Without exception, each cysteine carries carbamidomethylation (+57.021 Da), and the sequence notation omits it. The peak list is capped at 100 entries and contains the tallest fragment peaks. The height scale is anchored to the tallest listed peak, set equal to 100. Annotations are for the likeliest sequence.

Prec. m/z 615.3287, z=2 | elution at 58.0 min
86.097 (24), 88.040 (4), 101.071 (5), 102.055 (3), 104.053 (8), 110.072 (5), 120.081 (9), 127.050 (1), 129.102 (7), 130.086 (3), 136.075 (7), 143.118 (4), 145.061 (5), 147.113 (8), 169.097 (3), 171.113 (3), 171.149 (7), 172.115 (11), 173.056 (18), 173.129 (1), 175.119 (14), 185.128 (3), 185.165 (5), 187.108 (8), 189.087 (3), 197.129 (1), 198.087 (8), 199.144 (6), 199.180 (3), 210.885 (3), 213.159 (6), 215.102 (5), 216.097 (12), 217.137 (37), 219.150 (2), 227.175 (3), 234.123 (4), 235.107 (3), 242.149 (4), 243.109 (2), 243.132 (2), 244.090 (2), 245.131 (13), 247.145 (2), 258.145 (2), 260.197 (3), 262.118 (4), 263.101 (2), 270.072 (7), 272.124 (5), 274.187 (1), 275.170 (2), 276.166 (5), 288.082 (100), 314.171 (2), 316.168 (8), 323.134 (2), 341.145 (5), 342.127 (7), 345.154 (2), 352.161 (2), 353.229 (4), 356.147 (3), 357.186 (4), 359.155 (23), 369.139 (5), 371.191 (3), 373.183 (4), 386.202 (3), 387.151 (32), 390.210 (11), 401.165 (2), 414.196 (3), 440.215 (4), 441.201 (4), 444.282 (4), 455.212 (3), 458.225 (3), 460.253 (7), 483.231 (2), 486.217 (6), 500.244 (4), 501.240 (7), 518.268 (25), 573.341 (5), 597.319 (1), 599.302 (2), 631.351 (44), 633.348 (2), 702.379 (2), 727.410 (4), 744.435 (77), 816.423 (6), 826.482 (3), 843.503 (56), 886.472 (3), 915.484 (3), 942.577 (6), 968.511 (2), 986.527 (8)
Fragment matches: 86.10 = Imm-L/I, 88.04 = a1, 101.07 = Imm-Q, 145.06 = a2, 171.15 = int(VV-CO), 173.06 = b2, 175.12 = y1, 185.17 = int(VL-CO), 187.11 = int(DV-CO), 198.09 = int(NT-H2O), 199.14 = int(VV), 199.18 = int(LL-CO), 213.16 = int(VL), 215.10 = int(DV), 216.10 = int(NT), 227.18 = int(LL), 242.15 = int(LQ), 243.11 = int(QN), 270.07 = b3-H2O, 272.12 = int(GDV), 276.17 = y2, 288.08 = b3, 314.17 = int(DVV), 359.16 = a4, 369.14 = b4-H2O, 371.19 = int(GDVV), 373.18 = y3-NH3, 387.15 = b4, 390.21 = y3, 458.23 = a5, 486.22 = b5, 501.24 = y4-NH3, 518.27 = y4, 599.30 = b6, 631.35 = y5, 727.41 = y6-NH3, 744.44 = y6, 826.48 = y7-NH3, 843.50 = y7, 942.58 = y8
Top candidate: DGDVVLLQNTR
P(correct): 99%
Also possible: none close
Elemental formula: C51H88N16O19; Intensity explained: 68%; Backbone bonds with an ion: 9 of 10; Residues whose order the peaks leave open: D1-G2

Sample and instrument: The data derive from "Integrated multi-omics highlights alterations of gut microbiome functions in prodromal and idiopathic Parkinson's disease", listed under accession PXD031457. Recorded for this sample: organism: human gut metagenome; material: feces. Digestion protease: trypsin. For these measurements the instrument was Q Exactive HF.